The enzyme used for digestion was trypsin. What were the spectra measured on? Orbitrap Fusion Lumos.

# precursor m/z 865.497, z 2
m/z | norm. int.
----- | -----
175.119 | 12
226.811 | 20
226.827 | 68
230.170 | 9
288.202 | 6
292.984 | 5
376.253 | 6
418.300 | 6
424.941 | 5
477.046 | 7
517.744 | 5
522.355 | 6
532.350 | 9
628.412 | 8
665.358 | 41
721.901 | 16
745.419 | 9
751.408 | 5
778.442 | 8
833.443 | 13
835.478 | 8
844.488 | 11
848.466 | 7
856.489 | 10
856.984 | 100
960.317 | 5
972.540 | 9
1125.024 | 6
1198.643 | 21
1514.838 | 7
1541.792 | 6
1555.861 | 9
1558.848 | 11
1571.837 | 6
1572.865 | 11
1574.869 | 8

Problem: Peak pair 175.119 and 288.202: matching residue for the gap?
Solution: Observed 113.083, residue mass 113.084, matched to leucine or isoleucine (L/I).

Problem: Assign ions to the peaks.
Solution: 175.119: y1 +R, 288.202: y2 +L, 628.412: y5 +LNI, 972.540: y8 +SQE, 1198.643: y10 +PE, 376.253: b1 +[TMTpro]-A, 532.350: b2 +R, 665.358: b9(2+), 721.901: b10(2+) +I, 1555.861: b11 +L, 778.442: b11(2+), 856.489: precursor-H2O(2+), 856.984: precursor-NH3(2+)

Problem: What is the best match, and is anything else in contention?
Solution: [TMTpro]-ARPESQELNILR, probability 99%

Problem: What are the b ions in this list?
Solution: b1, b2, b9, b10 and b11.

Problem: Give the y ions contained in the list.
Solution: y1, y2, y5, y8 and y10.

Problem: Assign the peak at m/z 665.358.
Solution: The signal at m/z 665.358 is annotated b9(2+): the first 9 residues (ARPESQELN), charge 2+.